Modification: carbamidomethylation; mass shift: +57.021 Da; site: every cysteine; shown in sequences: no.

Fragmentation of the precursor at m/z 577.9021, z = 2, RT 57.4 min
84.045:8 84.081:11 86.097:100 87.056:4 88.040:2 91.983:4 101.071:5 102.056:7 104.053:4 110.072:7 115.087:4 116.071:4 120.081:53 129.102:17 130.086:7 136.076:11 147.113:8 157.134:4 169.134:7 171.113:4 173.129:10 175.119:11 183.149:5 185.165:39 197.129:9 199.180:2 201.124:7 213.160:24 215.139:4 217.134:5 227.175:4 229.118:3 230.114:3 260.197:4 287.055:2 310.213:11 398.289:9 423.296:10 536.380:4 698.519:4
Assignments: 84.081 is imm. K-NH3; 86.097 is imm. L/I; 120.081 is imm. F; 129.102 is y1-H2O; 130.086 is y1-NH3; 147.113 is y1; 169.134 is int PV-CO; 185.165 is a2; 197.129 is int PV; 199.180 is int IL-CO; 213.160 is b2; 227.175 is int IL; 260.197 is y2; 310.213 is int PVI; 398.289 is y7 2+; 423.296 is int PVIL; 536.380 is int PVILI; 698.519 is y6
Interpretation: LVFPVILILK, near certain, 99%
Precursor error: +5.0 ppm; Bond coverage: 5 of 9; Observed mass: 1153.790 Da; Order not shown by the fragments: L1-V2, V5-I8

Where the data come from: Species of origin: Vibrio anguillarum. The study examines how the fish pathogen Vibrio anguillarum adapts its proteome to conditions mimicking vibriosis: growth phase, oxidative stress, iron limitation and exposure to salmon serum (complement). Cell pellets and secretomes were profiled by label-free proteomics. Cultures in LB with 2% salt (LBs20) at 25°C harvested at several OD600 values or grown in M9va with salmon serum; pellet and secretome separated, bead homogenization, TCA precipitation, trypsin digestion, nanoLC-MS/MS on Ultimate 3000 with Q Exactive. Digest: trypsin. Measured on Q Exactive (HCD).